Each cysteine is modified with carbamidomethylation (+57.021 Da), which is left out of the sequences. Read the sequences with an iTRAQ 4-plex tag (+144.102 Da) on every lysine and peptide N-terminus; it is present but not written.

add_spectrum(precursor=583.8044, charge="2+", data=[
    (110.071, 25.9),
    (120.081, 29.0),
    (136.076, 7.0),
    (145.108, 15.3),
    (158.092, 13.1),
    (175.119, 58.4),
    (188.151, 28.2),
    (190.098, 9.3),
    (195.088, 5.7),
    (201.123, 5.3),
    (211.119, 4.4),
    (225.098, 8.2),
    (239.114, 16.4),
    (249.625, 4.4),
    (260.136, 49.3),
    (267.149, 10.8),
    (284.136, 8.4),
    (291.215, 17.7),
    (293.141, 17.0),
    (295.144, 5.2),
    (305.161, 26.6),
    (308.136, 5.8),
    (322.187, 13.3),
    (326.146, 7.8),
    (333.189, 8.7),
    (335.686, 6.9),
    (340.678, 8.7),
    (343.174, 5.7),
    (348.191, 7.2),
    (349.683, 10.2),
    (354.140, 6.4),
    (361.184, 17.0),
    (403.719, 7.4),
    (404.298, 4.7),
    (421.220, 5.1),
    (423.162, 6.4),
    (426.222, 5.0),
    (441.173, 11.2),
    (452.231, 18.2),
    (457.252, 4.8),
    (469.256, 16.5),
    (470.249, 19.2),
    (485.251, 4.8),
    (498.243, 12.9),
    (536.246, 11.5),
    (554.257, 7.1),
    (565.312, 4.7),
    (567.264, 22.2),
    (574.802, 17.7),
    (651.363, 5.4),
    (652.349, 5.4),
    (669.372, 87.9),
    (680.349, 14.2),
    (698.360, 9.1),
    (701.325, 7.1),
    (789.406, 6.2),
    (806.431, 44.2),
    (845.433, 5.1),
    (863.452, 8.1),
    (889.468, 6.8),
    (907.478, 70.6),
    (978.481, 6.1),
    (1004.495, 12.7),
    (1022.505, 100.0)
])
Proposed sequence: DTHSLFFR
Estimated probability: 99%
Other contenders: none in contention
Formula: C51[13C]3H79N14[15N]O14
Error: -5.1 ppm
Intensity explained: 73%
Backbone bonds with an ion: 7 of 7
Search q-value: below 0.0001
Source protein: Dolichyl-diphosphooligosaccharide--protein glycosyltransferase 48 kDa subunit (Ddost, O54734)
Organism: Mus musculus
Neutral mass: 1165.594 Da
Fragment assignments: {"110.07": "imm H", "120.08": "imm F", "145.11": "intact tag", "158.09": "y1-NH3", "175.12": "y1", "201.12": "int. SL", "211.12": "int. TH-CO", "225.10": "int. HS", "239.11": "int. TH", "260.14": "b1", "267.15": "int. FF-CO", "284.14": "b4-H2O(2+)", "293.14": "b4(2+)", "295.14": "int. FF", "305.16": "y2-NH3", "308.14": "int. THS-H2O", "322.19": "y2", "326.15": "int. THS", "333.19": "a2", "340.68": "b5-H2O(2+)", "343.17": "b2-H2O", "348.19": "int. SLF", "349.68": "b5(2+)", "361.18": "b2", "403.72": "y6(2+)", "452.23": "y3-NH3", "469.26": "y3", "470.25": "a3", "485.25": "int. HSLF", "498.24": "b3", "565.31": "y4-NH3", "567.26": "b4-H2O", "574.80": "parent-H2O(2+)", "651.36": "y5-H2O", "652.35": "y5-NH3", "669.37": "y5", "680.35": "b5-H2O", "698.36": "b5", "789.41": "y6-NH3", "806.43": "y6", "845.43": "b6", "889.47": "y7-H2O", "907.48": "y7"}

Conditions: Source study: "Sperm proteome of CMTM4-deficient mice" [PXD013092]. The biological material was derived from Mus musculus. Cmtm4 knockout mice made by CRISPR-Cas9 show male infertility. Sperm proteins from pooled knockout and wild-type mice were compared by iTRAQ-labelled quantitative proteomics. Sample details: material: sperm; itraq mix: Cmtm4 knockout and wild type. Enzyme used for proteolysis: trypsin. Mass spectrometer: Q Exactive.